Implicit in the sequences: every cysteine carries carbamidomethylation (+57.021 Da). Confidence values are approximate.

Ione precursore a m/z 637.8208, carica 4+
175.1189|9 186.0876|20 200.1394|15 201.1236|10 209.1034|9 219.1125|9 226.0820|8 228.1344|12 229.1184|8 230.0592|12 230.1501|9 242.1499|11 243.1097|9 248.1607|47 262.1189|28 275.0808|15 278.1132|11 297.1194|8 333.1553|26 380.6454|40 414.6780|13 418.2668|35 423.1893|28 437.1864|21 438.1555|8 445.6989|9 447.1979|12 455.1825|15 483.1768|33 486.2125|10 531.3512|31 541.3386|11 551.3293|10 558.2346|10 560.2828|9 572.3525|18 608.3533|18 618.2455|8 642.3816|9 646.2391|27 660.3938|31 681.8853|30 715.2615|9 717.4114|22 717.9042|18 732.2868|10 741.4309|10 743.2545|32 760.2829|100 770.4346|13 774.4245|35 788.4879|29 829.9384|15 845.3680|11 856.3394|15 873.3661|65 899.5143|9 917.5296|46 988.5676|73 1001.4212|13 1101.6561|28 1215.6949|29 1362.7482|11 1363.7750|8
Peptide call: CNAHYNLQNAFNLAEKELGLTK
Assignment confidence: confident, 99%
PTMs: only the fixed ones | Monoisotopic mass: 2547.2540 Da | Precursor mass error: +0.0 ppm | Explained intensity: 82% | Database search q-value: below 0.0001 | Protein match: Spectrin beta chain (Sptbn2, Q68FG2) | Order not fixed by the main ion series: C1-N2, A3-H4, G19-L20, T21-K22
Peak annotations:
760.2829: b6+
988.5676: y9+
873.3661: b7+
248.1607: y2+
917.5296: y8+
380.6454: b6++
418.2668: y4+
774.4245: y14++
483.1768: b4+
743.2545: b6-NH3+
531.3512: y5+
660.3938: y6+
681.8853: y12++
1215.6949: y11+
788.4879: y7+
1101.6561: y10+
262.1189: internal FN
646.2391: b5+
333.1553: internal NAF
437.1864: b7++
186.0876: internal NA
608.3533: y11++
200.1394: internal NL-CO
275.0808: b2+
856.3394: b7-NH3+
455.1825: a4+
829.9384: y15-NH3++
1001.4212: b8+
447.1979: internal NAFN
228.1344: internal NL
242.1499: internal LQ
278.1132: internal YN
845.3680: a7+
201.1236: y4-NH3++
486.2125: internal NAHY
558.2346: b9++
732.2868: a6+
551.3293: y10++
209.1034: internal AH
899.5143: y8-H2O+
230.1501: y2-H2O+
642.3816: y6-H2O+
219.1125: internal AF
243.1097: internal QN
618.2455: a5+

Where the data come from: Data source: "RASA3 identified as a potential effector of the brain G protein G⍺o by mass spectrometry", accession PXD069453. Sample: Mus musculus. The digestion used trypsin. These spectra were measured on Q Exactive Plus.